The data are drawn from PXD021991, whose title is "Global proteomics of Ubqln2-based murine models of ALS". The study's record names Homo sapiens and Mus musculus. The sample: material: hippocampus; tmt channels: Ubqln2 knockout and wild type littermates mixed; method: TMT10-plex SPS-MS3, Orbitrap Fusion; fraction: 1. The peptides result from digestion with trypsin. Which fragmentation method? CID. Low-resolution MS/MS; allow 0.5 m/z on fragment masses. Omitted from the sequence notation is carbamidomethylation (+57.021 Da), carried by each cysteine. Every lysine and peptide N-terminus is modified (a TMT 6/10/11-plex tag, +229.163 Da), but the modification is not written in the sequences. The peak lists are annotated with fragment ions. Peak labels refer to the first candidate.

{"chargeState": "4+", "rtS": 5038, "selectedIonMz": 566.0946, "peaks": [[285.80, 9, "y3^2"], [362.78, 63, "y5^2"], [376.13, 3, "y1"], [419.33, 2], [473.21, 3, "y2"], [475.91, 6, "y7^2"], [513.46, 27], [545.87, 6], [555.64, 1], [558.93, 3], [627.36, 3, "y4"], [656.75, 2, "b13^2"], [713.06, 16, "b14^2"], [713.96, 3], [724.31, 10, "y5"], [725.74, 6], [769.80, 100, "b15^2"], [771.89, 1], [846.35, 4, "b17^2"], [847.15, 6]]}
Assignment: AAGVPAAHPAPAALLPGPPK, 0.90
Calculated mass: 2260.3462 Da | Precursor mass error: +1.4 ppm | Intensity explained: 80% | Bonds covered: 7 of 19 | Protein match: Neuronal tyrosine-phosphorylated phosphoinositide-3-kinase adapter 1 (Nyap1, Q6PFX7) | Position in protein: 433-452 | Species: Mus musculus | Precursor neutral mass: 2260.349 Da